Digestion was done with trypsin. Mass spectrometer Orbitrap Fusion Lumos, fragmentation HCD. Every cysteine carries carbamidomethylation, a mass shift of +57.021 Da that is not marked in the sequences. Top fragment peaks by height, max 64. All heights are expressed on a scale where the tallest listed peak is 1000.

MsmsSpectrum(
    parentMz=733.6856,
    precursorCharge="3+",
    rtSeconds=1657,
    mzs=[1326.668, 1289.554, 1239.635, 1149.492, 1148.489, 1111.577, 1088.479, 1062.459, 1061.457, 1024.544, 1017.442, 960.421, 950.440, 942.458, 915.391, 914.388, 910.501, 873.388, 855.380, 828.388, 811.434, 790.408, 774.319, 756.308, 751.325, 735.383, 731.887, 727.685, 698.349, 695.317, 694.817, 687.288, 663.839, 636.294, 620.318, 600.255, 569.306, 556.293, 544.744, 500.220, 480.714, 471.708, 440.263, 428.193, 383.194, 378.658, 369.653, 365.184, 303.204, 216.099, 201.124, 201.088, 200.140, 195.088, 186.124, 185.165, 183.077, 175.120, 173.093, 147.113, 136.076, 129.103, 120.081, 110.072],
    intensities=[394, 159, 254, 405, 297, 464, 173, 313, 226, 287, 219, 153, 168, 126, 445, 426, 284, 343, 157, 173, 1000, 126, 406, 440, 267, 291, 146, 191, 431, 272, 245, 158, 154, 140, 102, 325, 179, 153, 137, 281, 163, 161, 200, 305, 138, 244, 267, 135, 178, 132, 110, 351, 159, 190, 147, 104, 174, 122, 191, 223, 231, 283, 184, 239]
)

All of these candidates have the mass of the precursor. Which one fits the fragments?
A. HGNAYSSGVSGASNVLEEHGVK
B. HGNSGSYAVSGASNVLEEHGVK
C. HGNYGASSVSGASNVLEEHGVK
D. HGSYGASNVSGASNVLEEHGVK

C fits best. Matched fragment ions of the b and y series: 24 for A, 24 for B, 26 for C and 24 for D.

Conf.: very strong
Fragment ions: Imm-H = 110.072; y1-H2O+ = 129.103; Imm-Y = 136.076; y1+ = 147.113; b2+ = 195.088; GAS internal = 216.099; y3+ = 303.204; b8-H2O++ = 378.658; b9-H2O++ = 428.193; y4+ = 440.263; b10-H2O++ = 471.708; b10++ = 480.714; b11-H2O++ = 500.220; b12++ = 544.744; y10++ = 556.293; y5+ = 569.306; b6+ = 600.255; y12++ = 620.318; y13++ = 663.839; b7+ = 687.288; b15++ = 694.817; b15++ iso1 = 695.317; y6+ = 698.349; precursor-H2O+++ = 727.685; b8-H2O+ = 756.308; b8+ = 774.319; y7+ = 811.434; b9-H2O+ = 855.380; b9+ = 873.388; y8+ = 910.501; b10+ = 960.421; b11+ = 1017.442; y9+ = 1024.544; b12+ = 1088.479; y10+ = 1111.577; y12+ = 1239.635; b14+ = 1289.554; y13+ = 1326.668